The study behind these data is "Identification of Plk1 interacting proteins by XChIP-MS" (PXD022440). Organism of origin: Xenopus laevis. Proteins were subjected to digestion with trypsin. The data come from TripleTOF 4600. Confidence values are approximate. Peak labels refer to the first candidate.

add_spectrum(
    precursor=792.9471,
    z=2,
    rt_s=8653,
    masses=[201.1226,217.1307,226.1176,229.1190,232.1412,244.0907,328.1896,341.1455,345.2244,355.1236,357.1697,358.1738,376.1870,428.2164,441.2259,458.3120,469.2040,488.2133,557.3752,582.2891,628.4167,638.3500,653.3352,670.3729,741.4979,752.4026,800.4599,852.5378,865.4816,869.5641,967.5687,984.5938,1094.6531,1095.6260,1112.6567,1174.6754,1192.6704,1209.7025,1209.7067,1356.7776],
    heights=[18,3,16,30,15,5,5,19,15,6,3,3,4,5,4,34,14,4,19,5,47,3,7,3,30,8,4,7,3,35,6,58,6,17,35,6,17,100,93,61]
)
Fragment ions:
ion	m/z
y2	232.1412
y3	345.2244
y4	458.3120
y5	557.3752
y6	628.4167
y7	741.4979
y8	869.5641
y9	984.5938
y10	1112.6567
y11	1209.7025
y12	1356.7776
b2	229.1190
b3	376.1870
y8-17	852.5378
y9-17	967.5687
y10-18	1094.6531
y10-17	1095.6260
y11-17	1192.6704
y12-17(2+)	670.3729
b3-18	358.1738
a2	201.1226
PQ internal	226.1176
PQD internal	341.1455
DQLA internal	428.2164
PQDQ internal	469.2040
FPQD internal	488.2133
PQDQL internal	582.2891
Shortlist:
  VEFPQDQLAVLIGR (99%)
Modifications: none
Elemental formula: C72H117N19O21
Monoisotopic mass: 1583.8671 Da
Precursor mass error: +7.9 ppm
Intensity explained: 81%
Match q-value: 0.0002
Order not fixed by the main ion series: V1-E2, G13-R14